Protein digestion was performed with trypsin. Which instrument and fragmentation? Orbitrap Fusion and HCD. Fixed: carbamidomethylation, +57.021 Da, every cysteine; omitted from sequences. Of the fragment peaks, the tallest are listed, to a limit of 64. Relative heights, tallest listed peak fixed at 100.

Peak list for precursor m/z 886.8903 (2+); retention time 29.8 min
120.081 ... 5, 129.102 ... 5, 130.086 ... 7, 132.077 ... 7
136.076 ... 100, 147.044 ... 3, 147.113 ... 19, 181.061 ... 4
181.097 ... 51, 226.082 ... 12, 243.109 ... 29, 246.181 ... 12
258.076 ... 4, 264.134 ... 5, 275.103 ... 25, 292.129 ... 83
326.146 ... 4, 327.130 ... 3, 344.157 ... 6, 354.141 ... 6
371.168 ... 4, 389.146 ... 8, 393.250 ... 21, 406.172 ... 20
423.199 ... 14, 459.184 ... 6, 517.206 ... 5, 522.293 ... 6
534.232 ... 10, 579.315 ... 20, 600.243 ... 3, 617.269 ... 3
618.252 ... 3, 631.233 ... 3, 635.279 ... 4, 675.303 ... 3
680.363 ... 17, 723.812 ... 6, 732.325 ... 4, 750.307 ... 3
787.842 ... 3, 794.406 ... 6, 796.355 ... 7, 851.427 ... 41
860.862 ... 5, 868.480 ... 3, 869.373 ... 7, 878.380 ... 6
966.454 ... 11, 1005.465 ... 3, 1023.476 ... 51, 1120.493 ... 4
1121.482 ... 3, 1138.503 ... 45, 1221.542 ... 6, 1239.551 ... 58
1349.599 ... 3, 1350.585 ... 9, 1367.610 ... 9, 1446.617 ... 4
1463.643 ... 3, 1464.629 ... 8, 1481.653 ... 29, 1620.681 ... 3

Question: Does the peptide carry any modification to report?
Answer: The answer is no.

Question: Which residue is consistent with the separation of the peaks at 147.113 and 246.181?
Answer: Subtraction gives 99.068, which matches the residue mass of valine (V) (99.068).

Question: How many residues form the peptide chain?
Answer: It contains 16 residues.

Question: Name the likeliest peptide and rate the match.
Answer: YQNQTDGDGNTGEFVK
Reliability: confident
Alternative assignments: -

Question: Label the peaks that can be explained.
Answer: 147.11 = y1, 246.18 = y2, 393.25 = y3, 522.29 = y4, 579.32 = y5, 680.36 = y6, 794.41 = y7, 851.43 = y8, 966.45 = y9, 1023.48 = y10, 1138.50 = y11, 1239.55 = y12, 1367.61 = y13, 1481.65 = y14, 292.13 = b2, 406.17 = b3, 534.23 = b4, 635.28 = b5, 750.31 = b6, 129.10 = y1-H2O, 130.09 = y1-NH3, 1005.47 = y10-H2O, 1120.49 = y11-H2O, 1121.48 = y11-NH3, 1221.54 = y12-H2O, 1349.60 = y13-H2O, 1350.59 = y13-NH3, 675.30 = y13-H2O++, 1463.64 = y14-H2O, 1464.63 = y14-NH3, 732.33 = y14-H2O++, 796.36 = y15-H2O++, 275.10 = b2-NH3, 389.15 = b3-NH3, 517.21 = b4-NH3, 617.27 = b5-H2O, 618.25 = b5-NH3, 264.13 = a2, 878.38 = parent-NH3++, 243.11 = internal QN, 326.15 = internal NQT-H2O, 344.16 = internal NQT, 371.17 = internal QNQ, 459.18 = internal NQTD, 120.08 = imm F, 136.08 = imm Y

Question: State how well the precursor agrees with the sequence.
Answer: The mass error is +0.6 ppm, as the calculated m/z is 886.8897.